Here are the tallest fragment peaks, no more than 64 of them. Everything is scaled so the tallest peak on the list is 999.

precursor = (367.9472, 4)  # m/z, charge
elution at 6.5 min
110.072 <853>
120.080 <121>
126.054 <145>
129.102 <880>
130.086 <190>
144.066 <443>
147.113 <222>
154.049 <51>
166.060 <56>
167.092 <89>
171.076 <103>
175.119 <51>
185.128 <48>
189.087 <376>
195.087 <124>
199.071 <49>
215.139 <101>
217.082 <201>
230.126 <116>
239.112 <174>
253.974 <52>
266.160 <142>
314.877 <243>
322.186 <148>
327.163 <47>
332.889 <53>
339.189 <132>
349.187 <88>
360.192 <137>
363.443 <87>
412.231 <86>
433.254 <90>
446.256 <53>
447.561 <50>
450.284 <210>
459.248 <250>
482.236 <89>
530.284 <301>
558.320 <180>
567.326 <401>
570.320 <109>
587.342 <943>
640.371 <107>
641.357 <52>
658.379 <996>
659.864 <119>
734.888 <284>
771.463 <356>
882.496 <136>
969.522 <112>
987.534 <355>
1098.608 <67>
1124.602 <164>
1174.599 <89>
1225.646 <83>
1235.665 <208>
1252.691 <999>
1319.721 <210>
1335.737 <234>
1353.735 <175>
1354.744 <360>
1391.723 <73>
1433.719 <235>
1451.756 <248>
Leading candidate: DTHKSEIAHRFK
ID confidence: 99%
Modifications: none; Matched intensity: 66%; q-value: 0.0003; Protein match: Albumin (ALB, P02769); Position in protein: 25-36; Species: Bos taurus; Precursor neutral mass: 1467.760 Da; Residues the ladder does not order: S5-E6, R10-F11
Assigned peaks: 110.07 Imm-H; 120.08 Imm-F; 129.10 y1-18; 130.09 y1-17; 147.11 y1; 185.13 internal IA; 189.09 a2; 199.07 b2-18; 217.08 b2; 239.11 internal TH; 266.16 internal HK; 322.19 internal IAH; 339.19 y11^4; 363.44 parent-18^4; 433.25 y3-17; 450.28 y3; 482.24 b4; 558.32 y9^2; 570.32 y4-17; 587.34 y4; 641.36 y5-17; 658.38 y5; 734.89 parent^2; 771.46 y6; 882.50 y7-18; 969.52 y8-18; 987.53 y8; 1098.61 y9-17; 1235.67 y10-17; 1252.69 y10; 1335.74 y11-18; 1353.74 y11

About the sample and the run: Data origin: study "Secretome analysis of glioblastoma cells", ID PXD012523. Sample from Homo sapiens. Proteolytic enzyme: trypsin. The mass spectrometer was Q Exactive.